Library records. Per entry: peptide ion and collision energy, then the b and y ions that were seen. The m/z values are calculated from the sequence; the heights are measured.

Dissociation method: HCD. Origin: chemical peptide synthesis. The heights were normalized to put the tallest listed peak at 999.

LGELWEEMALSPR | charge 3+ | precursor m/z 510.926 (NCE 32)
171.113	160 b2,
175.119	499 y1,
272.172	138 y2,
300.155	498 b3,
337.686	34 y6++,
359.204	178 y3,
413.239	141 b4,
472.288	682 y4,
543.325	999 y5,
599.319	149 b5,
674.365	553 y6,
728.361	159 b6,
803.408	318 y7,
857.404	229 b7,
932.451	178 y8,
988.444	48 b8,
1118.530	45 y9,
1172.566	25 b10

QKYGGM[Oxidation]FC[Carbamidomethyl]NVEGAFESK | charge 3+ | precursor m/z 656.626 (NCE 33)
147.113	141 y1,
234.145	435 y2,
257.161	22 b2,
363.187	155 y3,
414.689	58 b7++,
420.224	30 b3,
510.256	308 y4,
551.726	18 b9++,
570.753	19 y10++,
581.293	129 y5,
638.314	882 y6,
681.302	78 b6,
767.357	999 y7,
828.371	83 b7,
866.425	269 y8,
980.468	272 y9,
1102.444	28 b9,
1140.499	26 y10

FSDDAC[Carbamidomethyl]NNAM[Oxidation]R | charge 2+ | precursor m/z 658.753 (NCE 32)
175.119	481 y1,
235.108	590 b2,
322.154	314 y2,
350.135	170 b3,
393.191	303 y3,
465.162	298 b4,
507.234	257 y4,
536.199	173 b5,
621.277	690 y5,
781.308	999 y6,
852.345	578 y7,
967.372	512 y8,
1082.399	528 y9,
1169.431	443 y10

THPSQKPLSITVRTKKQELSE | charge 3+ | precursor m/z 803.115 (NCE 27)
235.092	15 y2,
239.114	693 b2,
336.167	14 b3,
423.199	11 b4,
551.257	8 b5,
605.278	10 y5,
679.352	17 b6,
733.373	17 y6,
837.986	16 b15++,
864.996	74 y15++,
902.034	13 b16++,
929.044	44 y16++,
993.073	21 y17++,
1036.589	37 y18++,
1085.115	999 y19++,
1318.733	11 y11,
1728.985	23 y15